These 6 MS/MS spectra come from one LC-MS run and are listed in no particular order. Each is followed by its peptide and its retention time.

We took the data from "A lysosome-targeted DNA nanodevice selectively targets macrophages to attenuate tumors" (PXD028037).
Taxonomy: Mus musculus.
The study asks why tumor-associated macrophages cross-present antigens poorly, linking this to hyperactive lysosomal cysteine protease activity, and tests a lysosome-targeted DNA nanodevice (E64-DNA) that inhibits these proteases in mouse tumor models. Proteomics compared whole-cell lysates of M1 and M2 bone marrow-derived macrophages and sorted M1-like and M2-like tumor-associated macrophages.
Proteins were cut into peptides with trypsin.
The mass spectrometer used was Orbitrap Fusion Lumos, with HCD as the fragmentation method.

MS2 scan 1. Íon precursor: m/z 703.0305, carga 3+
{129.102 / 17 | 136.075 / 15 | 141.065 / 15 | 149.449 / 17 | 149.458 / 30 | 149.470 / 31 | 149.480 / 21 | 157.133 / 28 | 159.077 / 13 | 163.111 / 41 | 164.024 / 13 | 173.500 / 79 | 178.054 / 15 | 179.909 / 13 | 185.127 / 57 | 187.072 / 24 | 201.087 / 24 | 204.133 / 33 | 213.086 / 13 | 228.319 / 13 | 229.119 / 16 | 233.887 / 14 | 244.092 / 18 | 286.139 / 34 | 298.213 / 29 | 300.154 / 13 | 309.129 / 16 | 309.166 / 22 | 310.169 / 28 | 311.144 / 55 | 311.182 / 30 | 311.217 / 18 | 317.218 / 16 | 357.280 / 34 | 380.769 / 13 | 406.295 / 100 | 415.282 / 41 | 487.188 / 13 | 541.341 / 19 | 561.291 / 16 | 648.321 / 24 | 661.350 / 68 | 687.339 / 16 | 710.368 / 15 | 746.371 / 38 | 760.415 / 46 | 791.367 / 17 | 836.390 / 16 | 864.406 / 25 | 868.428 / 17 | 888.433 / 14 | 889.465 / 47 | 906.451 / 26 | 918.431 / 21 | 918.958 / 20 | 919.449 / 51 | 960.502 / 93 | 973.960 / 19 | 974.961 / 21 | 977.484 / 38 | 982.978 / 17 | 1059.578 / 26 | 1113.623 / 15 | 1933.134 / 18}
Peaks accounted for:
ion	m/z
y2	204.133
y3	317.218
y6	661.350
y7	760.415
y8	889.465
y9	960.502
y10	1059.578
b2	185.127
b3	298.213
b9	906.451
b10	977.484
y1-H2O	129.102
b9-H2O	888.433
a2	157.133
int GGE	244.092
int VAE	300.154
immonium Y	136.075
Proposed sequence: ALIYGGEMAAAVAEVSEQLGK
Chance of being right: 99%
Alternatives: -
tR = 176.8 min

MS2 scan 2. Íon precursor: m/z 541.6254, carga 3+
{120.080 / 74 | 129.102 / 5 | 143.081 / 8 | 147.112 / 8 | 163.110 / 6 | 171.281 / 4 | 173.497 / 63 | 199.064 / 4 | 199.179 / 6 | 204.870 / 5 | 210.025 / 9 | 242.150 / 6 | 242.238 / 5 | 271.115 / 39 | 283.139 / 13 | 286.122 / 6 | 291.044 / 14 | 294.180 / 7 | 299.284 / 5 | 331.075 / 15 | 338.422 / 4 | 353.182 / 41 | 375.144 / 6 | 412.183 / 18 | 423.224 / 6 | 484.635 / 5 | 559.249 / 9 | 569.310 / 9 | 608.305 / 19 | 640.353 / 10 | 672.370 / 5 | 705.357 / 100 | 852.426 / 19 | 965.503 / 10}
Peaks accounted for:
ion	m/z
y1	147.112
y2	294.180
y3	423.224
y5	608.305
y6	705.357
y6^2	353.182
y7	852.426
y8	965.503
b2	143.081
b3	242.150
y1-H2O	129.102
b7-H2O	640.353
int PGQ	283.139
int PGQE	412.183
int PGQEF	559.249
immonium F	120.080
Proposed sequence: AAVMATLLFPGQEFK
Chance of being right: 99%
Alternatives: -
tR = 163.2 min

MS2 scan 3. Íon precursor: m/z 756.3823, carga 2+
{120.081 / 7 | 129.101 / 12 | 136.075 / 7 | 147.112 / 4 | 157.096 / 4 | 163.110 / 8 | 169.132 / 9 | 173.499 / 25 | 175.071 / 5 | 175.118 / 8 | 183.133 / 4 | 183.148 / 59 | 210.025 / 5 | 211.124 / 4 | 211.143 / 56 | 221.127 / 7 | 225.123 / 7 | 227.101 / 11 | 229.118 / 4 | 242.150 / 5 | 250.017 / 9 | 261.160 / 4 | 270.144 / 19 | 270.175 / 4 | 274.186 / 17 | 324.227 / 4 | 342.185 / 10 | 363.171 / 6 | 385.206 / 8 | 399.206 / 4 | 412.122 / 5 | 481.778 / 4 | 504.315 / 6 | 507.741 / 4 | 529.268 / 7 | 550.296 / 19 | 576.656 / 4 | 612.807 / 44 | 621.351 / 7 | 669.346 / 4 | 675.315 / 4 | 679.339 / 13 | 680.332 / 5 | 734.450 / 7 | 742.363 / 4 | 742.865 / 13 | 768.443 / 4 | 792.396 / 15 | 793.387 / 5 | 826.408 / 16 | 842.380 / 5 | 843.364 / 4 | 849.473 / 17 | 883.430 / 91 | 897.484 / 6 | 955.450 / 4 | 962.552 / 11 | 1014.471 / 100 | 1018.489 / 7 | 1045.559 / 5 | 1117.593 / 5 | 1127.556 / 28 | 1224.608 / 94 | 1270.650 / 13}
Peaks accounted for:
ion	m/z
y1	175.118
y2	274.186
y4	550.296
y5	679.339
y6	826.408
y7	883.430
y8	1014.471
y8^2	507.741
y9	1127.556
y10	1224.608
y10^2	612.807
y11^2	669.346
b2	175.071
b4	385.206
b3-H2O	270.144
int IP-CO	183.148
int IP	211.143
int EV	229.118
int IPL	324.227
int PLM	342.185
int PLMG	399.206
int PLMGFE	675.315
immonium F	120.081
Proposed sequence: SSIPLMGFEFEVR
Chance of being right: 99%
Alternatives: -
tR = 166.3 min

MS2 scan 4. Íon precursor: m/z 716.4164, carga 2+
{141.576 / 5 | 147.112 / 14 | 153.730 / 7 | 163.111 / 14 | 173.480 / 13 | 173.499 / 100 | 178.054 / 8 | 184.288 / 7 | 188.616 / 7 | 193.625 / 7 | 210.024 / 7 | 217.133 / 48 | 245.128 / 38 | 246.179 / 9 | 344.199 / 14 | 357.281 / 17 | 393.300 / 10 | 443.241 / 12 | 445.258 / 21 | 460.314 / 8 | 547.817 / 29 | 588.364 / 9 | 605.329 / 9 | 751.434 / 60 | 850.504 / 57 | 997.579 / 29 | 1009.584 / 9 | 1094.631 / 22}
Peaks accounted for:
ion	m/z
y1	147.112
y2	246.179
y4	460.314
y5	588.364
y6	751.434
y7	850.504
y8	997.579
y9	1094.631
y9^2	547.817
int PF-CO	217.133
int PF	245.128
int PFV	344.199
Proposed sequence: (pyro)-QILPFVYQTIVK
Chance of being right: 99%
Alternatives: -
tR = 190.1 min

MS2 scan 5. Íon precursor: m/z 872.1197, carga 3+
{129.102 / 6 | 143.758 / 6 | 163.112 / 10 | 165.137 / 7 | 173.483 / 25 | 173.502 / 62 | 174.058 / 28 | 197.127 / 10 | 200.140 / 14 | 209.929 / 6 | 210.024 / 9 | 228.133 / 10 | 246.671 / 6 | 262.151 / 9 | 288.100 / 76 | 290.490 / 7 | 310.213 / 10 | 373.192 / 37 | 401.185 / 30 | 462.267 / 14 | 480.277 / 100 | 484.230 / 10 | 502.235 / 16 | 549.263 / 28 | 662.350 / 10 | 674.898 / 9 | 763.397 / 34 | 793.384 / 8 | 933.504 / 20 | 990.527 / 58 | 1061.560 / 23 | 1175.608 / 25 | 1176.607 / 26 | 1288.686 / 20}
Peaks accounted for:
ion	m/z
y2	262.151
y5	549.263
y6	662.350
y7	763.397
y9	933.504
y10	990.527
y11	1061.560
y12	1175.608
y13	1288.686
b1	174.058
b2	288.100
b3	401.185
b4	502.235
b4-H2O	484.230
a3	373.192
int PV	197.127
int NI-CO	200.140
int NI	228.133
int PVL	310.213
y12 isotope	1176.607
Proposed sequence: (ac)-MNITDEGTPVLILNAGGITLGTESR
Chance of being right: 99%
Alternatives: -
tR = 185.3 min

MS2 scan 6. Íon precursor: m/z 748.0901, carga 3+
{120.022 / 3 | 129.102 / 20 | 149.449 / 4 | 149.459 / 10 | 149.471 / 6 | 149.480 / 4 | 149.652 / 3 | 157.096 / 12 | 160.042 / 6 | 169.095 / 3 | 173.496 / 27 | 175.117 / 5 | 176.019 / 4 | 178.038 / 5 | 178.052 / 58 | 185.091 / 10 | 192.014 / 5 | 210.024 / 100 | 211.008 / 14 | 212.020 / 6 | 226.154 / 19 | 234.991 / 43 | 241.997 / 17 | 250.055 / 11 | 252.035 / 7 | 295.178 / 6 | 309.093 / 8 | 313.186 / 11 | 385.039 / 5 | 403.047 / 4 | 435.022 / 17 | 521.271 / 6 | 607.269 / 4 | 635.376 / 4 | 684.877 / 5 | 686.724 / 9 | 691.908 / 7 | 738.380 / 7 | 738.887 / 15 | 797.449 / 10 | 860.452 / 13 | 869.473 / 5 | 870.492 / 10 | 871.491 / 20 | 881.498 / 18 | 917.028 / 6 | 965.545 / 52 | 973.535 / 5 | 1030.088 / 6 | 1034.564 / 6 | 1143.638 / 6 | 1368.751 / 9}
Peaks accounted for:
ion	m/z
y1	175.117
y5	521.271
y8	860.452
y9	973.535
y11	1143.638
y13	1368.751
y13^2	684.877
y15^2	797.449
y17^2	881.498
y18^2	917.028
y19^2	965.545
y20^3	686.724
b2	185.091
b3	313.186
b3^2	157.096
b13^2	635.376
b14^2	691.908
b21^2	1034.564
b3-H2O	295.178
Proposed sequence: SPKPAPAPKPQGLILPESGTTR
Chance of being right: 99%
Alternatives: -
tR = 76.4 min